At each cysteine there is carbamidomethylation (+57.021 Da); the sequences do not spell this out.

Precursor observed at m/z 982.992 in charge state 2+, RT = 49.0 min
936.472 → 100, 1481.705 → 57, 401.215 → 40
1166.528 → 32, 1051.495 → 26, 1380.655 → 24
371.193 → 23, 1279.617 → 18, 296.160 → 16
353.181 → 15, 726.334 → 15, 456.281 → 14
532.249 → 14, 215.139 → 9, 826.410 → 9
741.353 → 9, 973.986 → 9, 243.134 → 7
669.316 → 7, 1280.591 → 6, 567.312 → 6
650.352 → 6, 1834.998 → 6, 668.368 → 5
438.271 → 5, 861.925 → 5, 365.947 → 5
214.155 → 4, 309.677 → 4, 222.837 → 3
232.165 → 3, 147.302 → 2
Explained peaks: y3+ 401.215 | y4+ 532.249 | y5+ 669.316 | y6+ 726.334 | y8+ 936.472 | y9+ 1051.495 | y10+ 1166.528 | y11+ 1279.617 | y12+ 1380.655 | y13+ 1481.705 | y13++ 741.353 | y15++ 826.410 | y16++ 861.925 | b2+ 243.134 | b4+ 371.193 | b3-H2O+ 296.160 | b4-H2O+ 353.181 | b6-H2O+ 567.312 | b7-H2O+ 668.368 | a2+ 215.139 | precursor-H2O++ 973.986
Peptide call: ELAGITTLDDPLGHMPER - near certain
Modified residues: none
Calculated monoisotopic mass: 1963.9673 Da
Bonds covered: 13 of 17
Protein: Myeloid differentiation primary response protein MyD88 (MYD88, Q99836)
Location: 143-160
Taxon: Homo sapiens
Observed mass: 1963.969 Da
Residues the ladder does not order: E1-L2, P11-L12, P16-R18

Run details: organism=Homo sapiens. For these spectra the fragmentation method was HCD.